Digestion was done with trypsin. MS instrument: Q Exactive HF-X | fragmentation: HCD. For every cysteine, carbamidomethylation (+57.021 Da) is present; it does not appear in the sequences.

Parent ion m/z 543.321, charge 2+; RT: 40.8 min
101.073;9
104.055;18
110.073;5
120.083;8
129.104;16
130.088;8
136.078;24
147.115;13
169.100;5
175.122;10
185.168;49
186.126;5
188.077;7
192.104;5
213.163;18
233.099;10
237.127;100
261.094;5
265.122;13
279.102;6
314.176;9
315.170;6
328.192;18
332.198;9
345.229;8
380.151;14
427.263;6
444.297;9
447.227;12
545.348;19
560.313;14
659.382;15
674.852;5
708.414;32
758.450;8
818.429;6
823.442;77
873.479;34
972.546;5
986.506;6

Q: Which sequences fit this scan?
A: IVDVVIDQGK 99%

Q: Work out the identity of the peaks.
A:
m/z 101.07: Q immonium
m/z 129.10: y1-H2O
m/z 130.09: y1-NH3
m/z 147.12: y1
m/z 185.17: a2
m/z 186.13: y2-H2O
m/z 213.16: b2
m/z 314.18: internal VDV
m/z 315.17: y3-NH3
m/z 328.19: b3
m/z 332.20: y3
m/z 427.26: b4
m/z 447.23: y4
m/z 560.31: y5
m/z 659.38: y6
m/z 758.45: y7
m/z 873.48: y8
m/z 972.55: y9
Another precursor seems to contribute: TYDYTVGIR, charge 2, m/z 544.28; its peaks: y1 175.12, b2 265.12, y3 345.23, b3 380.15, y4 444.30, y5 545.35, y6 708.41, y7 823.44, y8 986.51